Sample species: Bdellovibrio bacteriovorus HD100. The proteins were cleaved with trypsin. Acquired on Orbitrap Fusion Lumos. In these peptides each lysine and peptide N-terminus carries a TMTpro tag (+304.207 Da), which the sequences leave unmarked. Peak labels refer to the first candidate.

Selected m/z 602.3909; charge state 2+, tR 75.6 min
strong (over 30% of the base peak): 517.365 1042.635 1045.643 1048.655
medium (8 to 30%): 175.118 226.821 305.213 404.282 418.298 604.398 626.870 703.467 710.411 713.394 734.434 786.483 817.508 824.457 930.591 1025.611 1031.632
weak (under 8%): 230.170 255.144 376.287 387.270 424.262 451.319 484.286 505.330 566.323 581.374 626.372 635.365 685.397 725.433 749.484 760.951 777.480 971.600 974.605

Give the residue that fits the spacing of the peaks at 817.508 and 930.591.
The spacing comes out at 113.083. That corresponds to leucine or isoleucine (L/I), residue mass 113.084.

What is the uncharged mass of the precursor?
A neutral mass of 1202.767 Da follows from (m/z − 1.00728) × 2.

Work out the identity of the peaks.
b5 817.508, y1 175.118, b3 604.398, b4 703.467, b1 418.298, y7 786.483, b6 930.591, whole tag 305.213, b2 505.330, y3 387.270, y4-17 484.286

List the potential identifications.
1. LSVVNLVR, probability 0.99

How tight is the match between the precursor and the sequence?
We calculate m/z 602.3909, so the error is +0.1 ppm.

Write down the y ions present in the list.
y1, y3 and y7.

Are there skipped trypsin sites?
Missed cleavages: none.